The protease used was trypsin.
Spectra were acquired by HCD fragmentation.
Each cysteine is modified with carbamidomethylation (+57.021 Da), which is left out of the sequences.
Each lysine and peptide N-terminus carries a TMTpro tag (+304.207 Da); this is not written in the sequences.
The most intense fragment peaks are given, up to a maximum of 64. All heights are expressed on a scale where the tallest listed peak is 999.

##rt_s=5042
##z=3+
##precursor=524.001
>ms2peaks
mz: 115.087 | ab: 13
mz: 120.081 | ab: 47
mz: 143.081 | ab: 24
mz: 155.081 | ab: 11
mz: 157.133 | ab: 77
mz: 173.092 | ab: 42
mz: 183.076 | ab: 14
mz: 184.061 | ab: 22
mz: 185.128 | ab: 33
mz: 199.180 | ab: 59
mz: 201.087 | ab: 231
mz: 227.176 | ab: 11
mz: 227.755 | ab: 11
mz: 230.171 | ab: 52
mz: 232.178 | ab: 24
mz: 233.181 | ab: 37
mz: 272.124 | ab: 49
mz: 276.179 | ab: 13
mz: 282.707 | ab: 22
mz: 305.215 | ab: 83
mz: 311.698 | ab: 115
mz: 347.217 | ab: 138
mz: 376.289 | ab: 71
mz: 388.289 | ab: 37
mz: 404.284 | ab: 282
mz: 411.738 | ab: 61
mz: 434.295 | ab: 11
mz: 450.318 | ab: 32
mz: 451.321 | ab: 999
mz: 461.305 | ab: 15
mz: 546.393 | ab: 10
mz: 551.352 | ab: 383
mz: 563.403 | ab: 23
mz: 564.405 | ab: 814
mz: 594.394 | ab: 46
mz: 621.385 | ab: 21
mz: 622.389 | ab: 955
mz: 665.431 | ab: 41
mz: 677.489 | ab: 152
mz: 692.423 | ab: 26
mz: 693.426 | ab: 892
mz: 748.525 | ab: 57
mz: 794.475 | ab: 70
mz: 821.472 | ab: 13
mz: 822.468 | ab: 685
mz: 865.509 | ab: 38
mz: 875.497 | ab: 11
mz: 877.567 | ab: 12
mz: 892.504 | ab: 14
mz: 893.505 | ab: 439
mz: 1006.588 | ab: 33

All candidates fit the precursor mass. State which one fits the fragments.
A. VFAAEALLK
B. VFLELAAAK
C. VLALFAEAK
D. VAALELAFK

The answer is VFAAEALLK, option A. Matched b and y ions stand at 13 for A, 3 for B, 2 for C and 2 for D.

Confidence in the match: confident
Assignments:
451.321 y1
622.389 b3
693.426 b4
564.405 y2
822.468 b5
893.505 b6
551.352 b2
404.284 b1
201.087 int(AE)
677.489 y3
305.215 intact tag
157.133 int(AL-CO)
376.289 a1
794.475 a5
199.180 int(LL-CO)
748.525 y4
272.124 int(AAE)
120.081 F immonium
594.394 a3
173.092 int(AE-CO)
665.431 a4
865.509 a6
1006.588 b7
185.128 int(AL)
143.081 int(AA)
282.707 y2²⁺
183.076 int(AE-H2O)
115.087 int(AA-CO)
877.567 y5
875.497 b6-H2O
227.176 int(LL)
434.295 y1-NH3
546.393 y2-H2O